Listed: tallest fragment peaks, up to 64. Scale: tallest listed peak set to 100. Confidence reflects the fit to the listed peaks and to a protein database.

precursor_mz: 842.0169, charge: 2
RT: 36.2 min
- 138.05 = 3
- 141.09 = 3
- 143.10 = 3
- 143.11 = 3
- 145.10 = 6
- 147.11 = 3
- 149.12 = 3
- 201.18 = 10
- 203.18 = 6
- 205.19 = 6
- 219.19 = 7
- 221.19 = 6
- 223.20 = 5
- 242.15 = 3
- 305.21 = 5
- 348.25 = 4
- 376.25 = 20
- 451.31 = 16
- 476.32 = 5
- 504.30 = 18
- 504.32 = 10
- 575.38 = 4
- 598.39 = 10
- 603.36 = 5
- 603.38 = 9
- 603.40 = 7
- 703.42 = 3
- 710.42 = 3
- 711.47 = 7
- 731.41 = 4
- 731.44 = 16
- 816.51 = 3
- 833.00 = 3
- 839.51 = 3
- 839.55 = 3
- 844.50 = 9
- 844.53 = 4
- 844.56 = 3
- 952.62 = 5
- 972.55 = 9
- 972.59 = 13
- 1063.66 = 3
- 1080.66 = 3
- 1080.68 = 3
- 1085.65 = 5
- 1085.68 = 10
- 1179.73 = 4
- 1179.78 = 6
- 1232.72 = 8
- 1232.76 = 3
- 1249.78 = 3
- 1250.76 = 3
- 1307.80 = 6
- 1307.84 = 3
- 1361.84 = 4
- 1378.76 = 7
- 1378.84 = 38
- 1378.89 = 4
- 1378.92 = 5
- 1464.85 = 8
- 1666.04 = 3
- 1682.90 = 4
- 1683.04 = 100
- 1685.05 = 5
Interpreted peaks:
mz,ion
348.25,a1
376.25,b1
451.31,y1
476.32,a2
504.30,b2
575.38,a3
598.39,y2
603.38,b3
711.47,y3
731.44,b4
833.00,p-H2O^2
844.53,b5
952.62,y5
972.59,b6
1063.66,y6-NH3
1080.68,y6
1085.68,b7
1179.73,y7
1232.72,b8
1307.80,y8
1683.04,p
Ranked matches:
  (itraq8)-AQVQLQLFK(itraq8) (prob. 0.99)
Formula: C64[13C]14H131N19[15N]2O19; Theoretical neutral mass: 1682.0340 Da; Share of listed intensity explained: 53%; Cleavages seen: 8 of 8; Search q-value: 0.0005; Taxon: Felis catus; Neutral mass: 1682.019 Da

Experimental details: Biological source: Felis catus. The sample: time: 7 days post-infection. For digestion, trypsin was used. Instrument for these spectra: TripleTOF 5600.